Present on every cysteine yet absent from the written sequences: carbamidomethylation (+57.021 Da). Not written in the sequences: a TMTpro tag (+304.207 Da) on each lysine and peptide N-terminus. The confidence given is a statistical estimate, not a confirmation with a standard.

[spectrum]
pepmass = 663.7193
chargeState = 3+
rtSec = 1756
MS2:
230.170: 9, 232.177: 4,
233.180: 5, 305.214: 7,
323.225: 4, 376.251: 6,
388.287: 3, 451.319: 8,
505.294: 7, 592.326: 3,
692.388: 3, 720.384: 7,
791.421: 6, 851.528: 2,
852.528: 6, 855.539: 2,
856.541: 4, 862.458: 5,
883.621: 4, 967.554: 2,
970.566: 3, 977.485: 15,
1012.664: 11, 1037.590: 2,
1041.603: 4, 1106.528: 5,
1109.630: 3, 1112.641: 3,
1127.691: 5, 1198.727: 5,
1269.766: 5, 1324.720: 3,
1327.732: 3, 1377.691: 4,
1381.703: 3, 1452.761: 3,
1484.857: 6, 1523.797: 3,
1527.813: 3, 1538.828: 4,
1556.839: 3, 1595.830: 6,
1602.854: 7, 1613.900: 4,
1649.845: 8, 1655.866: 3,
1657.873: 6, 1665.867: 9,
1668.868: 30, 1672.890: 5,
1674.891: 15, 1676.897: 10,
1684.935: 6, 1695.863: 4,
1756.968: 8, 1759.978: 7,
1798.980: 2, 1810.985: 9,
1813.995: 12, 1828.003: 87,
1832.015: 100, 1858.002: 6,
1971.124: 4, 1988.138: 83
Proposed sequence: AESQAADEKK - 99%
Mass error: +0.0 ppm
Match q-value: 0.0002
From protein: SWI/SNF related, matrix associated, actin dependent regulator of chromatin, subfamily c, member 2 (Smarcc2, D4A510)
Location: 792-801
Taxon: Rattus norvegicus
Residues whose order the peaks leave open: none
Ions assigned: 451.319 is y_1; 883.621 is y_2; 1012.664 is y_3; 1127.691 is y_4; 1198.727 is y_5; 1269.766 is y_6; 1484.857 is y_8; 1613.900 is y_9; 376.251 is b_1; 505.294 is b_2; 592.326 is b_3; 720.384 is b_4; 791.421 is b_5; 862.458 is b_6; 977.485 is b_7; 1106.528 is b_8; 1538.828 is b_9; 692.388 is a_4; 305.214 is tag ion

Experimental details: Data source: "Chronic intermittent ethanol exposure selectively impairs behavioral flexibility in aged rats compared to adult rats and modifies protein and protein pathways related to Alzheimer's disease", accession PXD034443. The biological source of the sample is Rattus norvegicus. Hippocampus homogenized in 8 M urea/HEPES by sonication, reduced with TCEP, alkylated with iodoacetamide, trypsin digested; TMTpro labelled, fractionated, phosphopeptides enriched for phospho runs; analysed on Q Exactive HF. Sample details: material: hippocampus; time: aged (70 weeks old at start); tmt mix: ethanol gavage and water gavage rats; fraction: 21. The peptides come from proteins digested with trypsin. The peptides were measured on Q Exactive HF.